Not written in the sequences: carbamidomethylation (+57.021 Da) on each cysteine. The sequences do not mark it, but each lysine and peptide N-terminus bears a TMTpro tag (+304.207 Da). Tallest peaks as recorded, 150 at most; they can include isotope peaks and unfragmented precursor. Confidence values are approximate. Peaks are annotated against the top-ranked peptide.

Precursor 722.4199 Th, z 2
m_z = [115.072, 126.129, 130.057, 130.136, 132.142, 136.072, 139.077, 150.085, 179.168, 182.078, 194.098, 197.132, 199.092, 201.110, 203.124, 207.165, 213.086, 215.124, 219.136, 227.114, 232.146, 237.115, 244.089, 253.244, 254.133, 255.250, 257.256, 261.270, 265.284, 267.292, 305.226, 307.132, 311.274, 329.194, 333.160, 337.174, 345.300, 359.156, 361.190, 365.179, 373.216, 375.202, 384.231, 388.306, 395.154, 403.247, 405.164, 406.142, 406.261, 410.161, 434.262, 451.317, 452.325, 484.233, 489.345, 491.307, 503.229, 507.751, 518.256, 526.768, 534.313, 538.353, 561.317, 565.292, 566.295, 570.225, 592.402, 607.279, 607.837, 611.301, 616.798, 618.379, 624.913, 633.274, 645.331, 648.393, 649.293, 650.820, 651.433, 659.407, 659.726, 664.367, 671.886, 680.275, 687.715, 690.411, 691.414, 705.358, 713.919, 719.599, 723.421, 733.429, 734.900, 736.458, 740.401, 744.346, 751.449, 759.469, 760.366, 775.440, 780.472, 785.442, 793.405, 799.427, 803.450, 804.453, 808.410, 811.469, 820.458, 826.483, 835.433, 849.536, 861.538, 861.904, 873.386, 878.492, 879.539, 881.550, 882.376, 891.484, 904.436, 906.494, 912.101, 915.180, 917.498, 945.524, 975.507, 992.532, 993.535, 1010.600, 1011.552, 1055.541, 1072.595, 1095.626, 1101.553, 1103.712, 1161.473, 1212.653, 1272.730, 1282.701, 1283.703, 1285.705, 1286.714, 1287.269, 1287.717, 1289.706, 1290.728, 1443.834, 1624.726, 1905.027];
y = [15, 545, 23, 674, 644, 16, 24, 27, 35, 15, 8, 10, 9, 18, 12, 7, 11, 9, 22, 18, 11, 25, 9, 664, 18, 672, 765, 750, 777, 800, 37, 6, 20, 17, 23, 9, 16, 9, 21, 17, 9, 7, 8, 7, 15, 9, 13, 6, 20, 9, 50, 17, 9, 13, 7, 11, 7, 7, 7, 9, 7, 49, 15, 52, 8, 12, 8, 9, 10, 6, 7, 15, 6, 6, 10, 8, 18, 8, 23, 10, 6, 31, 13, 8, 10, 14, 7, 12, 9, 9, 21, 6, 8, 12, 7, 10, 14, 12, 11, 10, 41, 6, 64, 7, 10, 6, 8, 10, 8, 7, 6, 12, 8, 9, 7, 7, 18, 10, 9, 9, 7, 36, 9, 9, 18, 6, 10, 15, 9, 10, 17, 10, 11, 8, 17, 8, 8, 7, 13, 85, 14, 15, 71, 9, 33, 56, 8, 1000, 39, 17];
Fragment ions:
| m/z | ion |
|---|---|
| 451.317 | y1 |
| 538.353 | y2 |
| 651.433 | y3 |
| 780.472 | y4 |
| 879.539 | y5 |
| 1010.600 | y6 |
| 434.262 | b1 |
| 565.292 | b2 |
| 664.367 | b3 |
| 793.405 | b4 |
| 906.494 | b5 |
| 861.538 | y5-H2O |
| 975.507 | b6-H2O |
| 406.261 | a1 |
| 878.492 | a5 |
| 713.919 | precursor-NH3^2 |
| 1443.834 | precursor |
| 126.129 | reporter |
| 130.136 | reporter |
| 132.142 | reporter |
| 566.295 | b2+i |
Ranked matches:
* EMVELSK [90%]
Mods: only the fixed ones | Theoretical neutral mass: 1442.8300 Da | Error: -3.3 ppm | Matched intensity: 35% | Bonds covered: 6 of 6 | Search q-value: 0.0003 | Neutral mass: 1442.825 Da | Stretches of unproven order: none

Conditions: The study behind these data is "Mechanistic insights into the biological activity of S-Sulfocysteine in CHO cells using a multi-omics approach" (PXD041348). Species sampled: Cricetulus griseus. Recorded for this sample: run type: fraction series; strain: CHO-K1 GS; material: cells; extract: tryptic peptides, high pH reversed-phase fraction; fraction: fraction 2. enzyme=trypsin. Instrument for these spectra: timsTOF Pro.